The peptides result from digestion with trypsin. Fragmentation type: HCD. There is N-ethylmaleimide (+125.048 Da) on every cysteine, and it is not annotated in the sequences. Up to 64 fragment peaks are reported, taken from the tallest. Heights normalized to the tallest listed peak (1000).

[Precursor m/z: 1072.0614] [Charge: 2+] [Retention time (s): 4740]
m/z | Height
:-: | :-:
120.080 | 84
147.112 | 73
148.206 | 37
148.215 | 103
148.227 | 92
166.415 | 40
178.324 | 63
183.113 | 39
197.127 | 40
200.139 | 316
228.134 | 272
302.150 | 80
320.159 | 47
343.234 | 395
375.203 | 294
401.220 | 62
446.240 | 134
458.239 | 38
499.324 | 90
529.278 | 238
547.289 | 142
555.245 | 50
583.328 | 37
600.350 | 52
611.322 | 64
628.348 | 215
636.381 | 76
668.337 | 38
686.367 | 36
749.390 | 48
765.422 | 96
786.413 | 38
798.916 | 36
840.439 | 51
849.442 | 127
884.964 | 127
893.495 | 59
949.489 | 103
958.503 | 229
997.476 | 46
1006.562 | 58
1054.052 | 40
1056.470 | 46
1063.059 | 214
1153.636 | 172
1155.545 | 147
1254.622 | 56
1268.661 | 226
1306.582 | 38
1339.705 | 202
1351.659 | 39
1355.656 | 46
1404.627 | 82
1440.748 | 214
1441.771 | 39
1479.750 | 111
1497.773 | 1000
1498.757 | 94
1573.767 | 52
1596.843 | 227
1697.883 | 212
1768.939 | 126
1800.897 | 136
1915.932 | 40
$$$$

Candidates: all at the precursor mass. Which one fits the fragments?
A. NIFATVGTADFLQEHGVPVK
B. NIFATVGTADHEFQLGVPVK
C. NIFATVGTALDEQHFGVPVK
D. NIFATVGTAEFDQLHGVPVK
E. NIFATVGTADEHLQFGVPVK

Candidate A: NIFATVGTADFLQEHGVPVK. Count the b and y ions that match: 26 for A, 22 for B, 21 for C, 22 for D and 22 for E.

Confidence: 99%
Identified fragments:
y1	147.112
y3	343.234
y5	499.324
y6	636.381
y7	765.422
y8	893.495
y9	1006.562
y10	1153.636
y11	1268.661
y12	1339.705
y13	1440.748
y14	1497.773
y14++	749.390
y15	1596.843
y15++	798.916
y16	1697.883
y16++	849.442
y17	1768.939
y17++	884.964
y18++	958.503
b2	228.134
b3	375.203
b4	446.240
b5	547.289
b17	1800.897
b18++	949.489
y14-H2O	1479.750
y16-H2O++	840.439
b5-H2O	529.278
b6-H2O	628.348
b8-H2O	786.413
a2	200.139
parent-H2O++	1063.059
internal VP	197.127
internal FAT-H2O	302.150
internal FAT	320.159
immonium F	120.080